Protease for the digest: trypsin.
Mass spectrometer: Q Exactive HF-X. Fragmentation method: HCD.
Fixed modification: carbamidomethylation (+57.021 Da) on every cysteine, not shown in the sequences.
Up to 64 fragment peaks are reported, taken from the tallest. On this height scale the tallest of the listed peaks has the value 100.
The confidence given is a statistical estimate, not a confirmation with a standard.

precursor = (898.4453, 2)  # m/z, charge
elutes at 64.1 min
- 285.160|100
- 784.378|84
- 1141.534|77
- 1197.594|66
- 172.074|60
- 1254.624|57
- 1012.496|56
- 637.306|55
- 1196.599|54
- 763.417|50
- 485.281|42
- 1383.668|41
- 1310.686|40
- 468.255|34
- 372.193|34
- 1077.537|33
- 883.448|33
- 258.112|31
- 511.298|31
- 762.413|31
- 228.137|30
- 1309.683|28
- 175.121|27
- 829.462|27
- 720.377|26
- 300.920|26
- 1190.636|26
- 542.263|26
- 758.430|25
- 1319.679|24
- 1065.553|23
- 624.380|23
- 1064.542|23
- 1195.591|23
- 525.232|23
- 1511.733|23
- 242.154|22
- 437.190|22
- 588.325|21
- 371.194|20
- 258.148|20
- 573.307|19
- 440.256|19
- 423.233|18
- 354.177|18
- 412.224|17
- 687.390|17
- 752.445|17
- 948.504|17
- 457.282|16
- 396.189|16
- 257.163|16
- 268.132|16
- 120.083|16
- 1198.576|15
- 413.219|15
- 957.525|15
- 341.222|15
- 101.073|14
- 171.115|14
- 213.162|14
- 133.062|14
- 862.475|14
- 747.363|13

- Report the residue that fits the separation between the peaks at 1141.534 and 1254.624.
  It works out to 113.090, which fits leucine or isoleucine (L/I) (residue mass 113.084).

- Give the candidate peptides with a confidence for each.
  NGLQELEEVFSLM(ox)DR
Est. probability: 99%

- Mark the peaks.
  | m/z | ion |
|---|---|
| 101.073 | Imm-Q |
| 120.083 | Imm-F |
| 171.115 | GL internal |
| 172.074 | b2 |
| 175.121 | y1 |
| 242.154 | LQ internal |
| 257.163 | a3 |
| 258.112 | QE internal |
| 268.132 | b3-NH3 |
| 285.160 | b3 |
| 396.189 | b4-NH3 |
| 413.219 | b4 |
| 437.190 | y3 |
| 525.232 | b5-NH3 |
| 542.263 | b5 |
| 573.307 | y5-CH4SO |
| 637.306 | y5 |
| 720.377 | y6-CH4SO |
| 747.363 | y12-H2O++ |
| 784.378 | y6 |
| 883.448 | y7 |
| 1077.537 | y9-CH4SO |
| 1141.534 | y9 |
| 1254.624 | y10 |
| 1383.668 | y11 |
| 1511.733 | y12 |

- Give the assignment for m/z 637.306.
  m/z 637.306 is assigned as y5, that is, the last 5 residues (SLMDR), charge 1+.

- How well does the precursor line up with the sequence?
  Taking 898.4302 as the calculated m/z, the error equals +16.8 ppm.